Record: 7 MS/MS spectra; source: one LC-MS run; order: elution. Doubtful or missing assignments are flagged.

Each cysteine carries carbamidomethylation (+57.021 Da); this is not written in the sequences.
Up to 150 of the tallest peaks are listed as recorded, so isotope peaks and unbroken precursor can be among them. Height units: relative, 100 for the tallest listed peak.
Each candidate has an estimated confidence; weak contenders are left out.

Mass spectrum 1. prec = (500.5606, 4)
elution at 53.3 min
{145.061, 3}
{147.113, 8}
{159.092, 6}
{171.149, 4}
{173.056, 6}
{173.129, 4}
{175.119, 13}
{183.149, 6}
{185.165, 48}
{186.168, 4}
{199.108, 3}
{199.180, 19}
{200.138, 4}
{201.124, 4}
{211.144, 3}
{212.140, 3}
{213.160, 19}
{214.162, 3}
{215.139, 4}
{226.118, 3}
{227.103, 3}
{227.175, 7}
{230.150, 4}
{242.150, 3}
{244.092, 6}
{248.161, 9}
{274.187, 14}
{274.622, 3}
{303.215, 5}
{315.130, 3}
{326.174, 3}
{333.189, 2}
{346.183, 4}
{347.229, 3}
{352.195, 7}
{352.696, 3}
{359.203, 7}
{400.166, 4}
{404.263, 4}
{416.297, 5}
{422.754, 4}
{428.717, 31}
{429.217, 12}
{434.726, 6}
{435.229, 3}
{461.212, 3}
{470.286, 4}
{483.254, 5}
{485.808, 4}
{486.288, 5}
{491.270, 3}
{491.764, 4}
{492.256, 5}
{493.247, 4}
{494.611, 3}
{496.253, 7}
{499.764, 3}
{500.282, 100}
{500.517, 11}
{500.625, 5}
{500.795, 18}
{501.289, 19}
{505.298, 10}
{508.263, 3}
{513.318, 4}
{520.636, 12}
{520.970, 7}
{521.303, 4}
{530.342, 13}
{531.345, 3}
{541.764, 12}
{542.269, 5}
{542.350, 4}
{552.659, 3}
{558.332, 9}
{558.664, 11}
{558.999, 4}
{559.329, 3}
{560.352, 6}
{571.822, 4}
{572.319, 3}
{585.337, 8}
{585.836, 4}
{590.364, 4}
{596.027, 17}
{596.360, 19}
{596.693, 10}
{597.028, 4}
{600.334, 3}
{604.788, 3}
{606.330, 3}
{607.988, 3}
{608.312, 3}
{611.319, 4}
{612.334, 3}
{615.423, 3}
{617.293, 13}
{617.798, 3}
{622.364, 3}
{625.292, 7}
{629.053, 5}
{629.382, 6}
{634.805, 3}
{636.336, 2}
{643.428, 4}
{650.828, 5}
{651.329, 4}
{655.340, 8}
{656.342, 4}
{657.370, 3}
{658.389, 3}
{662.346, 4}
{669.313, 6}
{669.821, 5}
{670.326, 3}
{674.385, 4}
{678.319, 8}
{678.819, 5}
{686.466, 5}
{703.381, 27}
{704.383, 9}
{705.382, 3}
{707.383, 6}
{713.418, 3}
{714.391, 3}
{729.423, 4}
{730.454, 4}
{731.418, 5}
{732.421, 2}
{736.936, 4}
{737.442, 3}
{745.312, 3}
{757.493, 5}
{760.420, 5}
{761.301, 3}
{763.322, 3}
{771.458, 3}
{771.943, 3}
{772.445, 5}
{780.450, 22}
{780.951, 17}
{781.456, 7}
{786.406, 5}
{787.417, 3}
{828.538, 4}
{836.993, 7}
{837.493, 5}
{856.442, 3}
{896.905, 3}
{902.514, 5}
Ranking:
1. LVLLSTKNKVAKPLMNTK at M+1 (99%)
Bond coverage: 12 of 17
Neutral mass: 1998.213 Da (M+1 peak)
Residues whose order the peaks leave open: T6-K7, N8-V10, A11-K12, M15-N16
What each peak is:
* 185.165 = a2
* 703.381 = y6
* 780.450 = y14 2+
* 213.160 = b2
* 596.360 = y16 3+ isotope
* 780.951 = y14 2+ isotope
* 596.027 = y16 3+
* 520.636 = y14 3+
* 558.664 = y15 3+ isotope
* 596.693 = y16 3+ 2nd isotope
* 248.161 = y2
* 704.383 = y6 isotope
* 558.332 = y15 3+
* 147.113 = y1
* 352.195 = y6 2+
* 781.456 = y14 2+ 2nd isotope
* 836.993 = y15 2+
* 520.970 = y14 3+ isotope
* 629.382 = y17 3+ isotope
* 837.493 = y15 2+ isotope
* 902.514 = y8
* 629.053 = y17 3+
* 772.445 = y14-NH3 2+ isotope
* 558.999 = y15 3+ 2nd isotope
* 736.936 = y13 2+
* 186.168 = a2 isotope
* 493.247 = y4
* 230.150 = y2-H2O
* 521.303 = y14 3+ 2nd isotope
* 597.028 = y16 3+ 3rd isotope
* 606.330 = y5
* 559.329 = y15 3+ 3rd isotope
* 737.442 = y13 2+ isotope
* 352.696 = y6 2+ isotope
* 622.364 = y11 2+
* 705.382 = y6 2nd isotope
* 214.162 = b2 isotope
* 771.943 = y14-NH3 2+

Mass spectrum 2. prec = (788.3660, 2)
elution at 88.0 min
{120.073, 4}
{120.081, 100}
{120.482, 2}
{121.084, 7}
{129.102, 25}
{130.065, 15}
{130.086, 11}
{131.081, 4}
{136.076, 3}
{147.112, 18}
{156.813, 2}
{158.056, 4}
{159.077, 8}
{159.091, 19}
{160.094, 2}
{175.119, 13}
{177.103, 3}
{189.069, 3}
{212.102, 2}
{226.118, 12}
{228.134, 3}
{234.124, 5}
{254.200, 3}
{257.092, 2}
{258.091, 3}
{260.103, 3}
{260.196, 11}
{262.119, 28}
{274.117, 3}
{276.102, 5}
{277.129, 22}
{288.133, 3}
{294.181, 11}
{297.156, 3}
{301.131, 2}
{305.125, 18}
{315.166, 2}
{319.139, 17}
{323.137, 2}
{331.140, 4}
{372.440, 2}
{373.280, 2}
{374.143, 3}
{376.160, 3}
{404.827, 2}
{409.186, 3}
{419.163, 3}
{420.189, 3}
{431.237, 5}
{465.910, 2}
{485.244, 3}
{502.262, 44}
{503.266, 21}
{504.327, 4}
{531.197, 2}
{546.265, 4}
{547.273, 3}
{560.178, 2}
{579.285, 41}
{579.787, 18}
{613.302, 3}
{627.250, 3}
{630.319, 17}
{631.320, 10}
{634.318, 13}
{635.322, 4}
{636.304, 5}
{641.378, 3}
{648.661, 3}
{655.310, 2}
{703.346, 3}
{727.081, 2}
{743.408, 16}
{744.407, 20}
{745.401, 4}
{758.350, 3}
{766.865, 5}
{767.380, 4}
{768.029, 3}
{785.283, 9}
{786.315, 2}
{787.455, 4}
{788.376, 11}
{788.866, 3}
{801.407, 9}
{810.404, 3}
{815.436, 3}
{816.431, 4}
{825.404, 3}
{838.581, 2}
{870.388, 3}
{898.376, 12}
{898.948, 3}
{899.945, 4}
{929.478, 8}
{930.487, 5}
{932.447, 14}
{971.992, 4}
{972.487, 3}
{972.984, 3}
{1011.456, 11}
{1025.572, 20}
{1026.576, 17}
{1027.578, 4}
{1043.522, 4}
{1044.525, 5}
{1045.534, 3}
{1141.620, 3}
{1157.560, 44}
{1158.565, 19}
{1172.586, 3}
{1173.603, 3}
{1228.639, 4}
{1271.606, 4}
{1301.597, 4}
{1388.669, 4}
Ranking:
1. (+43.01)-GGFNPQMCHMIIK (80%)
2. none of these (20%)
Neutral mass: 1574.717 Da
What each peak is:
* 120.081 = immonium F
* 1157.560 = y9
* 579.285 = y9 2+
* 129.102 = y1-H2O
* 277.129 = a3
* 1158.565 = y9 isotope
* 147.112 = y1
* 579.787 = y9 2+ isotope
* 305.125 = b3
* 319.139 = internal-GFN
* 932.447 = y7
* 130.086 = y1-NH3
* 260.196 = y2
* 801.407 = y6
* 785.283 = internal-PQMCHM
* 121.084 = immonium F isotope
* 636.304 = y10 2+
* 1271.606 = y10
* 158.056 = b2
* 641.378 = y5
* 419.163 = b4
* 627.250 = b6-NH3
* 373.280 = y3
* 560.178 = internal-MCHM

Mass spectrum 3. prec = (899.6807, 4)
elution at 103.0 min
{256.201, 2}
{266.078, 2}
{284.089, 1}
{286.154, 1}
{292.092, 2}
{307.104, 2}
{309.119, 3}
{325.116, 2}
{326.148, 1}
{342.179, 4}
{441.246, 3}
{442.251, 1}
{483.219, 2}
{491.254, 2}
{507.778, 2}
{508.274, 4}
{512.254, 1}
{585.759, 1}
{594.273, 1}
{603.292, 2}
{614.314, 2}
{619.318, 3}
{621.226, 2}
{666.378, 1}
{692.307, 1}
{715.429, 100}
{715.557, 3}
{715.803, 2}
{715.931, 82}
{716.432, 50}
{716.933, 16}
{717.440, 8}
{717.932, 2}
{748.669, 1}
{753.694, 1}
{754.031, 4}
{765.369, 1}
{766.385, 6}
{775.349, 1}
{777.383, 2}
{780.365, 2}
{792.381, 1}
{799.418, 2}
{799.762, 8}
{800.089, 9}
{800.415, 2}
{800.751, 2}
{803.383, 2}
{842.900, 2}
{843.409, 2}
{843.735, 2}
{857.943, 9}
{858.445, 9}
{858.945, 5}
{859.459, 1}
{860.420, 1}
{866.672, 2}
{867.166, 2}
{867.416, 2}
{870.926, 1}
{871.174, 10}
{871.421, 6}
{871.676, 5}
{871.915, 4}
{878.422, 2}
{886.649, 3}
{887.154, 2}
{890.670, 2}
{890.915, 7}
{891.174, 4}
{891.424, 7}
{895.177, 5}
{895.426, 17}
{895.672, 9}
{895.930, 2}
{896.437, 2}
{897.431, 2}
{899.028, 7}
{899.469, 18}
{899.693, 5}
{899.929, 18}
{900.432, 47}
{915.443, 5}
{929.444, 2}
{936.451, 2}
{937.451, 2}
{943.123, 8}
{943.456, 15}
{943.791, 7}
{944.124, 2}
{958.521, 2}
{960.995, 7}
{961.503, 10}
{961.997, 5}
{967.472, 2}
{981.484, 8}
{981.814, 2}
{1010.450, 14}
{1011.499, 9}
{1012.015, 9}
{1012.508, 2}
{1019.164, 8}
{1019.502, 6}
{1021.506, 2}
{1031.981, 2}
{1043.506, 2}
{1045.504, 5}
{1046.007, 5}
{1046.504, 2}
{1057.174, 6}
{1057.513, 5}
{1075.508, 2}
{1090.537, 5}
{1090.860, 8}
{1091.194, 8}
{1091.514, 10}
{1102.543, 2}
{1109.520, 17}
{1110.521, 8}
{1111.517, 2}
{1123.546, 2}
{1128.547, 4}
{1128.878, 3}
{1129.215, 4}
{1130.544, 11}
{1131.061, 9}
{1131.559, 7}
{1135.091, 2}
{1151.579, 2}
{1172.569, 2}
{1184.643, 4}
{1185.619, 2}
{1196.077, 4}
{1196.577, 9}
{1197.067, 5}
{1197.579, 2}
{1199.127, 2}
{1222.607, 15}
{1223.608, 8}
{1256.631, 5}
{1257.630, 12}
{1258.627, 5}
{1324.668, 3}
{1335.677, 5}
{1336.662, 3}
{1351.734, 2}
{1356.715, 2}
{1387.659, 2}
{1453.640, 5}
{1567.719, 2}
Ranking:
1. NPNTNNLGLEHMGIEMDKGGHIIVDEFQNTTR at M+1 (55%)
2. NPNTNN(+0.98)LGLEHMGIEMDKGGHIIVDEFQNTTR (20%)
3. NPNTN(+0.98)NLGLEHMGIEMDKGGHIIVDEFQNTTR (20%)
The extra dalton could be deamidation or an isotope peak.
Neutral mass: 3594.694 Da (M+1 peak)
What each peak is (best match):
* 1109.520 = y9
* 895.426 = y7
* 1222.607 = y10
* 943.456 = y25 3+ isotope
* 1010.450 = y8
* 1130.544 = y20 2+
* 871.174 = y31 4+ isotope
* 1091.514 = y9-H2O
* 1196.577 = y21 2+ isotope
* 858.445 = y15 2+ isotope
* 857.943 = y15 2+
* 1110.521 = y9 isotope
* 1223.608 = y10 isotope
* 943.123 = y25 3+
* 943.791 = y25 3+ 2nd isotope
* 766.385 = y6
* 871.421 = y31 4+ 2nd isotope
* 871.676 = y31 4+ 3rd isotope
* 1046.007 = y18 2+ isotope
* 895.177 = precursor-NH3 4+
* 1045.504 = y18 2+
* 1335.677 = y11
* 858.945 = y15 2+ 2nd isotope
* 915.443 = y16 2+
* 1090.537 = y29 3+
* 1129.215 = y30 3+ 2nd isotope
* 1128.547 = y30 3+
* 1196.077 = y21 2+
* 754.031 = y20 3+
* 342.179 = internal-NNL
* 309.119 = b3-NH3
* 619.318 = y5
* 1128.878 = y30 3+ isotope
* 1046.504 = y18 2+ 2nd isotope
* 1111.517 = y9 2nd isotope
* 944.124 = y25 3+ 3rd isotope
* 491.254 = y4
* 603.292 = y10-NH3 2+
* 870.926 = y31 4+
* 326.148 = b3
* 594.273 = b11-NH3 2+

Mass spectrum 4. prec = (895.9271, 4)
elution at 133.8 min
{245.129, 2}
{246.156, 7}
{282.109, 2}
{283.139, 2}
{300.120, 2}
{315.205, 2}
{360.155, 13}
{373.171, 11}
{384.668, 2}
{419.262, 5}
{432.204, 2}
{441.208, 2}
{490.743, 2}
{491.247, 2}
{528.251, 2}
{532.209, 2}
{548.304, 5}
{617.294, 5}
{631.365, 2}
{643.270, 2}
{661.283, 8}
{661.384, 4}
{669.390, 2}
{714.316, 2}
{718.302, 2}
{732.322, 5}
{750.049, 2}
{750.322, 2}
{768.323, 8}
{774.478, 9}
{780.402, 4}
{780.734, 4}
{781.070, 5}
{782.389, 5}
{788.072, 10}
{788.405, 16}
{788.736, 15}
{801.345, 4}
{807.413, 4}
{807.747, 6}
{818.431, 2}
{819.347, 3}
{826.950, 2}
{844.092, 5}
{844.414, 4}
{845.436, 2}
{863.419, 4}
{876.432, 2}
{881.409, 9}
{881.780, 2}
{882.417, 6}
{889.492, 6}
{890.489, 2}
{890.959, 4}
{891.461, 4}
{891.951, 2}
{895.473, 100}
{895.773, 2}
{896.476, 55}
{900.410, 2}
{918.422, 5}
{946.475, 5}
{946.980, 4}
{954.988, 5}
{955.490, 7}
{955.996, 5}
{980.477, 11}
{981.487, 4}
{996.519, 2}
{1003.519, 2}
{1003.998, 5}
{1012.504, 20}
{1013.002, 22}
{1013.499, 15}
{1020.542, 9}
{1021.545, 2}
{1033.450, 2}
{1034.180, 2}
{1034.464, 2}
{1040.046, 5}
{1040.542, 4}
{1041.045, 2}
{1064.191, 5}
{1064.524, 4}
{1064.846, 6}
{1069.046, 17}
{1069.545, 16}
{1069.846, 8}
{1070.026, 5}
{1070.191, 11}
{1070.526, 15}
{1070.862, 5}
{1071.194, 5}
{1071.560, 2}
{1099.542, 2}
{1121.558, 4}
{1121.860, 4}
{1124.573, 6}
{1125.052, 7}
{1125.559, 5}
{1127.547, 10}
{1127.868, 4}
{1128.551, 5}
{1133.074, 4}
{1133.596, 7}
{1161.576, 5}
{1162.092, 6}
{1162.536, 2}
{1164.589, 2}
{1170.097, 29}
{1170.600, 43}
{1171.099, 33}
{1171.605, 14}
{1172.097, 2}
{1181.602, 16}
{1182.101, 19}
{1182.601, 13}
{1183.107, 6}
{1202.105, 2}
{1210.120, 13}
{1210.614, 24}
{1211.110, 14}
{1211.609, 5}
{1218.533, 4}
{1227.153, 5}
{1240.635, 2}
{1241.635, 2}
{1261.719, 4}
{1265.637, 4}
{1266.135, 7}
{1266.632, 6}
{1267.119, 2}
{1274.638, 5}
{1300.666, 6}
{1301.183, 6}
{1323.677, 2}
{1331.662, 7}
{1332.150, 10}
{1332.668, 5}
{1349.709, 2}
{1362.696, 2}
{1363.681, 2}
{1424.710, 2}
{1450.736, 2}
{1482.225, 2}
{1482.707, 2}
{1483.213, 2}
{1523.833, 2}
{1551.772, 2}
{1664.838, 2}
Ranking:
1. TVGDPFDSVDQGPQIDQEQFDKIMDLIESGKK at M+1 (85%)
2. TVGDPFDSVDQ(+0.98)GPQIDQEQFDKIMDLIESGKK (5%)
The extra dalton could be deamidation or an isotope peak.
Bond coverage: 21 of 31
Neutral mass: 3579.679 Da (M+1 peak)
Residues whose order the peaks leave open: T1-D4, P5-F6, E18-Q19, F20-D21, K22-I23, S29-K32
What each peak is (best match):
* 1210.614 = y21 2+ isotope
* 1013.002 = y17 2+ isotope
* 1012.504 = y17 2+
* 1182.101 = y20 2+ isotope
* 1069.046 = y18 2+
* 1069.545 = y18 2+ isotope
* 788.405 = y20 3+ isotope
* 1181.602 = y20 2+
* 1013.499 = y17 2+ 2nd isotope
* 788.736 = y20 3+ 2nd isotope
* 1211.110 = y21 2+ 2nd isotope
* 1182.601 = y20 2+ 2nd isotope
* 360.155 = internal-DPF
* 1210.120 = y21 2+
* 373.171 = b4
* 788.072 = y20 3+
* 1020.542 = y9
* 774.478 = y7
* 1069.846 = y28 3+
* 661.283 = internal-PFDSVD
* 1266.135 = y22-NH3 2+ isotope
* 955.490 = y16 2+ isotope
* 1331.662 = y23 2+
* 1183.107 = y20 2+ 3rd isotope
* 889.492 = y8
* 1266.632 = y22-NH3 2+ 2nd isotope
* 1124.573 = y19-NH3 2+
* 419.262 = y4
* 946.475 = y16-NH3 2+
* 617.294 = b6
* 732.322 = b7
* 548.304 = y5
* 955.996 = y16 2+ 2nd isotope
* 1003.998 = y17-NH3 2+
* 918.422 = b9
* 1211.609 = y21 2+ 3rd isotope
* 954.988 = y16 2+
* 891.461 = y15 2+ isotope
* 1133.074 = y19 2+
* 1218.533 = b12
* 801.345 = b8-H2O
* 1265.637 = y22-NH3 2+
* 661.384 = y6
* 890.959 = y15 2+
* 1261.719 = y11
* 946.980 = y16-NH3 2+ isotope
* 819.347 = b8
* 283.139 = internal-QGP
* 1021.545 = y9 isotope
* 631.365 = y11 2+
* 1033.450 = b10
* 1482.225 = y26 2+
* 1003.519 = y9-NH3
* 1424.710 = y25 2+
* 1523.833 = y13
* 245.129 = internal-PF
* 890.489 = y8 isotope
* 714.316 = b7-H2O
* 900.410 = b9-H2O
* 315.205 = y3-NH3

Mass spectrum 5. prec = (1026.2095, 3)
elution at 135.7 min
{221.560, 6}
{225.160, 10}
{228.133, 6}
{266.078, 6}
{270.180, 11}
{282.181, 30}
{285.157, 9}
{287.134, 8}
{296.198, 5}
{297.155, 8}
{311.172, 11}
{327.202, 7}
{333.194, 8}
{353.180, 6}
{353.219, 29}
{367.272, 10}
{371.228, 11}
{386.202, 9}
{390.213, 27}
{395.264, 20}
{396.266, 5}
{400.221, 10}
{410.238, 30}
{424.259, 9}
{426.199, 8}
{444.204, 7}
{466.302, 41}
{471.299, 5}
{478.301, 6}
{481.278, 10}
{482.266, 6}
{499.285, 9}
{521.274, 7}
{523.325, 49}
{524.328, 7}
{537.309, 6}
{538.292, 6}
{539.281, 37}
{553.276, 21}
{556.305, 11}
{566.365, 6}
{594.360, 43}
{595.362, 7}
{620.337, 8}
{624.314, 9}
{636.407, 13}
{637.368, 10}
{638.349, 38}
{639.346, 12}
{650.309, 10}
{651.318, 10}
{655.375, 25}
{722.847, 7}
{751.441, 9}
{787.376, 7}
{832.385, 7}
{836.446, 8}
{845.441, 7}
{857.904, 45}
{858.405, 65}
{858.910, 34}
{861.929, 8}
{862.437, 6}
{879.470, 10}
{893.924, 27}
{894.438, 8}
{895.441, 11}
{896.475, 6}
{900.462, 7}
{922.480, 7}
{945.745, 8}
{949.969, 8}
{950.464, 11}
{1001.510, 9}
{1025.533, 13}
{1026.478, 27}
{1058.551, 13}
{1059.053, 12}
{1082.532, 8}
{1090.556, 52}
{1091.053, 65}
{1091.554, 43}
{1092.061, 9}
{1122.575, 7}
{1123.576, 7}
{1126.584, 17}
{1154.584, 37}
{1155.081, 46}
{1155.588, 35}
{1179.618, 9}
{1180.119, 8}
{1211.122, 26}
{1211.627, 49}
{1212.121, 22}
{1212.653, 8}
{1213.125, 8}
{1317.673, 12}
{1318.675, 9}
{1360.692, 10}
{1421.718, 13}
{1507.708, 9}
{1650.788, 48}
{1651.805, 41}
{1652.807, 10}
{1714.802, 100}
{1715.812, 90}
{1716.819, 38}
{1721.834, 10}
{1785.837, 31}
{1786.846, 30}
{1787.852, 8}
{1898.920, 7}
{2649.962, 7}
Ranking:
1. GVLTANVLGAPALLAPGQFM(+15.99)HTLYAYGWK at M+1 (75%)
2. GVLTANVLGAPALLAP(+15.99)GQFMHTLYAYGWK at M+1 (20%)
Same sequence; the site is what is uncertain.
Neutral mass: 3075.607 Da (M+1 peak)
What each peak is (best match):
* 1714.802 = y14
* 1715.812 = y14 isotope
* 1091.053 = y19 2+ isotope
* 858.405 = y14 2+ isotope
* 1090.556 = y19 2+
* 1211.627 = y22 2+ isotope
* 1155.081 = y21 2+ isotope
* 857.904 = y14 2+
* 1091.554 = y19 2+ 2nd isotope
* 466.302 = internal-PALLA
* 638.349 = b7-NH3
* 1716.819 = y14 2nd isotope
* 539.281 = b6-NH3
* 1154.584 = y21 2+
* 1155.588 = y21 2+ 2nd isotope
* 858.910 = y14 2+ 2nd isotope
* 1785.837 = y15
* 1786.846 = y15 isotope
* 282.181 = internal-PAL
* 353.219 = b4-H2O
* 390.213 = y3
* 1211.122 = y22 2+
* 655.375 = b7
* 1212.121 = y22 2+ 2nd isotope
* 553.276 = y4
* 395.264 = internal-PALL
* 1058.551 = y19-CH4SO 2+
* 639.346 = b7-NH3 isotope
* 1059.053 = y19-CH4SO 2+ isotope
* 1317.673 = y24 2+
* 270.180 = b3
* 371.228 = b4
* 950.464 = y16 2+ isotope
* 556.305 = b6
* 1721.834 = y15-CH4SO
* 637.368 = b7-H2O
* 400.221 = internal-LTAN
* 285.157 = internal-ANV
* 1001.510 = y8
* 424.259 = b5-H2O
* 751.441 = b8-NH3
* 386.202 = internal-TANV
* 1092.061 = y19 2+ 3rd isotope
* 624.314 = y5
* 297.155 = internal-GAPA
* 949.969 = y16 2+
* 287.134 = internal-TAN
* 333.194 = y2
* 1787.852 = y15 2nd isotope
* 900.462 = y7
* 1122.575 = y21-CH4SO 2+
* 1898.920 = y16
* 787.376 = y6
* 327.202 = internal-NVL
* 538.292 = b6-H2O
* 396.266 = internal-PALL isotope

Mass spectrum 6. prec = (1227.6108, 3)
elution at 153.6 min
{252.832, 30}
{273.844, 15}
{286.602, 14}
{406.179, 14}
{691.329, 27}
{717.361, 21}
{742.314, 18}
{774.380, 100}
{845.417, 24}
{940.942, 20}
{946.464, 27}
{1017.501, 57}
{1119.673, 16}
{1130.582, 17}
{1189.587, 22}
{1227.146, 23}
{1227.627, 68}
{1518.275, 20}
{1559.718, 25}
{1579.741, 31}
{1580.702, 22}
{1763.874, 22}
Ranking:
1. EMAAIETEKFSNMVNAIGAETIQAIATAGPDMQVK at M+1 (55%)
2. none of these (45%)
Neutral mass: 3679.811 Da (M+1 peak)
What each peak is:
* 774.380 = y7
* 1017.501 = y10
* 1579.741 = b31-NH3 2+
* 946.464 = y9
* 845.417 = y8
* 717.361 = y6
* 1130.582 = y11

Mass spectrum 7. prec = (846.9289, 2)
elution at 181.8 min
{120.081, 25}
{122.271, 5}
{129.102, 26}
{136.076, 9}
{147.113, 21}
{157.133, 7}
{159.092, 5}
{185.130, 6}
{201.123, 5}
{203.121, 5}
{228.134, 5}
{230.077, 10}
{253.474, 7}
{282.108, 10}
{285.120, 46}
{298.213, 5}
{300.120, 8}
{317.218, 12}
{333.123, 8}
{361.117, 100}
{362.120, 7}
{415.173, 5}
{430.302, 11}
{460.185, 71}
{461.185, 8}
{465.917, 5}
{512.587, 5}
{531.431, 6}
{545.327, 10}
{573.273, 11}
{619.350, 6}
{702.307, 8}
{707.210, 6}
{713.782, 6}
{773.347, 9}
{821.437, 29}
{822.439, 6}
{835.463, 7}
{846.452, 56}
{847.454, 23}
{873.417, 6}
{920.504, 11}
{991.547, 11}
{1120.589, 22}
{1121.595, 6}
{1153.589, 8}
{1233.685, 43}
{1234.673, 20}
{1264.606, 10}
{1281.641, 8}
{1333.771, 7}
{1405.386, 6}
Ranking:
1. (+43.01)-ADMVIEAVFEDLGIK (90%)
Mass error: -0.5 ppm
Bond coverage: 11 of 14
Neutral mass: 1691.843 Da
Residues whose order the peaks leave open: A1-D2, F9-E10, G13-I14
What each peak is:
* 361.117 = b3
* 460.185 = b4
* 1233.685 = y11
* 821.437 = y7
* 129.102 = y1-H2O
* 120.081 = immonium F
* 1120.589 = y10
* 147.113 = y1
* 317.218 = y3
* 991.547 = y9
* 920.504 = y8
* 430.302 = y4
* 573.273 = b5
* 230.077 = b2
* 545.327 = y5
* 773.347 = b7
* 461.185 = b4 isotope
* 333.123 = a3
* 702.307 = b6
* 362.120 = b3 isotope
* 1121.595 = y10 isotope
* 822.439 = y7 isotope

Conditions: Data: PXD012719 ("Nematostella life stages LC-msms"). The sample was prepared from Nematostella vectensis. The digesting enzyme was trypsin. Recorded with HCD fragmentation (instrument: Q Exactive).